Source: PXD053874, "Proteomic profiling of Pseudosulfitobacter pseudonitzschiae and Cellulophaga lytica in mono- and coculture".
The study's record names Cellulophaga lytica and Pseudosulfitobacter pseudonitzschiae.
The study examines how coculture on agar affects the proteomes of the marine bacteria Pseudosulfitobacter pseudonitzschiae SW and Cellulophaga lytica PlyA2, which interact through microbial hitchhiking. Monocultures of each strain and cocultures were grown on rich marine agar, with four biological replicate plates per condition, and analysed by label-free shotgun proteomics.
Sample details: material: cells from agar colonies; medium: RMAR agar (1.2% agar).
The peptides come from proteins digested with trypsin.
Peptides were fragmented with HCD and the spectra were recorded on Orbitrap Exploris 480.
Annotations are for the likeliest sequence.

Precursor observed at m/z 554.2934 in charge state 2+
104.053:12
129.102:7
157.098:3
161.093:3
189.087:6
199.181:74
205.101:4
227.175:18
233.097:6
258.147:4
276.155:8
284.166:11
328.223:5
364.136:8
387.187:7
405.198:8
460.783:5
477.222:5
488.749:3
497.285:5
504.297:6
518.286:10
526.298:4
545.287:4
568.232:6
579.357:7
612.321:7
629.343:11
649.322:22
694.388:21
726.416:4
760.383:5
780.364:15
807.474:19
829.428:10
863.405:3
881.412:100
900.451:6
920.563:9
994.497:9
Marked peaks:
  276.155 y2 +EK
  405.198 y3 +E
  518.286 y4 +L
  649.322 y5 +M
  780.364 y6 +M
  881.412 y7 +T
  994.497 y8 +I
  227.175 b2 +LI
  328.223 b3 +T
  129.102 y1-18
  258.147 y2-18
  387.187 y3-18
  863.405 y7-18
  488.749 y8-18^2+
  199.181 a2
  545.287 precursor-18^2+
  205.101 internal TM-28
  233.097 internal TM
  364.136 internal TMM
  477.222 internal ITMM
  104.053 Imm-M
Suggested sequence: LITMMLEEK, 99%
PTMs: none
Elemental formula: C48H86N10O15S2
Calculated mass: 1106.5716 Da
Precursor mass error: +0.6 ppm
Explained intensity: 69%
Bond coverage: 7 of 8
Source protein: Amidohydrolase (Celly_0272, F0RH69)
Protein's organism: Cellulophaga lytica
Observed mass: 1106.572 Da
Residues the ladder does not order: E8-K9